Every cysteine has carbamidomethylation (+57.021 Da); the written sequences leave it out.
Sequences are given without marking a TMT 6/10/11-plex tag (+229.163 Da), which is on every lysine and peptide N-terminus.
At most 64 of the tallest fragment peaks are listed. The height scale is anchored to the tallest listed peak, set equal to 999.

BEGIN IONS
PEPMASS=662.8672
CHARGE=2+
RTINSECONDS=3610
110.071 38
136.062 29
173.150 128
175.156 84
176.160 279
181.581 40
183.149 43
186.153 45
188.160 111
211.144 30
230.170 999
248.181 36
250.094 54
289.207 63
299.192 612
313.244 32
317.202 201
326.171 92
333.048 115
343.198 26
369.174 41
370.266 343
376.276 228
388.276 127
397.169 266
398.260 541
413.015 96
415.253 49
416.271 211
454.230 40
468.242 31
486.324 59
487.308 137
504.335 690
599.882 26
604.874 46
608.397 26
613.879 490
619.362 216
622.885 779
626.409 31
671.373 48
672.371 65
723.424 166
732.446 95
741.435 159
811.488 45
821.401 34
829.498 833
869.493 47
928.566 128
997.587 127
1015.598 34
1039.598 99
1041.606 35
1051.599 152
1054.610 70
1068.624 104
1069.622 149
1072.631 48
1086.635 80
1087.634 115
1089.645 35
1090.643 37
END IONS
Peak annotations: 376.276 y1 +K, 504.335 y2 +Q, 619.362 y3 +D, 732.446 y4 +L, 829.498 y5 +P, 415.253 y5^2, 928.566 y6 +V, 397.169 b1 +S(ph), 821.401 b5, 486.324 y2-H2O, 487.308 y2-NH3, 811.488 y5-H2O, 398.260 b2-H3PO4, 608.397 b4-H3PO4, 723.424 b5-H3PO4, 369.174 a1, 468.242 a2, 613.879 precursor-H3PO4^2, 326.171 internal PLD, 454.230 internal PLDQ, 230.170 intact tag
Suggested sequence: S(ph)VPLDQK
Match probability: 0.99
Mods: phosphorylation on S1 | Formula: C50[13C]8H100N11[15N]2O19P | Calculated mass: 1323.7205 Da | Precursor mass error: -0.5 ppm | Matched intensity: 51% | Cleavages seen: 6 of 6 | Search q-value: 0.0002 | Protein match: RNA-binding protein, putative (PF3D7_1110400, Q8IIQ7) | Taxon: Plasmodium falciparum

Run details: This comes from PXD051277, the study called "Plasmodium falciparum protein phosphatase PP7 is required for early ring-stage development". The sample was prepared from Plasmodium falciparum 3D7. Experimental condition: strain: 3D7 DiCre PP7-HA:loxP; material: schizonts (saponin-lysed parasite pellet); medium: RPMI 1640 with Albumax II in human erythrocytes; extract: SMOAC phosphopeptide enrichment, basic reversed-phase fractionation; tmt channels: vehicle (DMSO) vs rapamycin-induced PP7 disruption, 5 each; fraction: fraction 4. The digesting enzyme was trypsin. The measurements used Orbitrap Eclipse as the mass spectrometer and HCD for fragmentation.